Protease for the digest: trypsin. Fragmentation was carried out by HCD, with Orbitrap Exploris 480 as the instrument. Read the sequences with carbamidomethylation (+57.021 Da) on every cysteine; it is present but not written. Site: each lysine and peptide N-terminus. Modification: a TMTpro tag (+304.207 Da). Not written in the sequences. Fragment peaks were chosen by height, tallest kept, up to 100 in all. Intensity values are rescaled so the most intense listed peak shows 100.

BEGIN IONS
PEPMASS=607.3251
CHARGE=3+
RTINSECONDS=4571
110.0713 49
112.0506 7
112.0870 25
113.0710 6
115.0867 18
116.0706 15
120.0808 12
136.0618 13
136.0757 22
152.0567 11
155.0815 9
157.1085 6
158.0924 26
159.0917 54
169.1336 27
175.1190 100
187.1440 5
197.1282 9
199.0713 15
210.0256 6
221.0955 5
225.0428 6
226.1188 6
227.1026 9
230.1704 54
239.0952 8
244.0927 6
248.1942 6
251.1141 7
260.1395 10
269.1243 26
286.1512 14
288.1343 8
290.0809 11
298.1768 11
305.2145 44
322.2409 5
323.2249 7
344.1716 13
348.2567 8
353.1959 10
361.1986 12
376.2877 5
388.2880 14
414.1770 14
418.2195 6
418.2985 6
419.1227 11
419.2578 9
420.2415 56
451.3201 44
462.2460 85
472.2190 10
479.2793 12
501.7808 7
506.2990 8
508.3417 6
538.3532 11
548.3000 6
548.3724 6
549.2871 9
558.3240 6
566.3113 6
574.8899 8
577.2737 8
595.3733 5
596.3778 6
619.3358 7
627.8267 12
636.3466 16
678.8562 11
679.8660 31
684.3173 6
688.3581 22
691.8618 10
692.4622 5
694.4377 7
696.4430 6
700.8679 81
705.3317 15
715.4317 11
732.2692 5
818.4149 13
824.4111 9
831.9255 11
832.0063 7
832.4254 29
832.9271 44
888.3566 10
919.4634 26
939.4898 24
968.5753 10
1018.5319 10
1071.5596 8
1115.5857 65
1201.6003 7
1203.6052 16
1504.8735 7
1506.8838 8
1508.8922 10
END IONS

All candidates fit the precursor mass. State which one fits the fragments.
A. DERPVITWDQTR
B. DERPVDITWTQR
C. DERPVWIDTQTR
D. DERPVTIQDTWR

Chosen: D (DERPVTIQDTWR).

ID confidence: confident, 99%
Fragment matches: 112.0870 [Imm-R-NH3] | 157.1085 [y(1)-H2O] | 158.0924 [y(1)-NH3] | 159.0917 [Imm-W] | 169.1336 [internal PV-CO] | 175.1190 [y(1)] | 197.1282 [internal PV] | 244.0927 [internal QD] | 260.1395 [internal TW-CO] | 286.1512 [internal ER] | 288.1343 [internal TW] | 298.1768 [internal PVT] | 305.2145 [whole tag] | 344.1716 [y(2)-NH3] | 353.1959 [b(3)++] | 361.1986 [y(2)] | 420.2415 [b(1)] | 462.2460 [y(3)] | 501.7808 [b(6)++] | 549.2871 [b(2)] | 558.3240 [b(7)++] | 577.2737 [y(4)] | 636.3466 [y(10)++] | 679.8660 [b(9)++] | 688.3581 [b(3)-NH3] | 691.8618 [y(11)-H2O++] | 700.8679 [y(11)++] | 705.3317 [y(5)] | 818.4149 [y(6)] | 919.4634 [y(7)] | 1018.5319 [y(8)] | 1115.5857 [y(9)]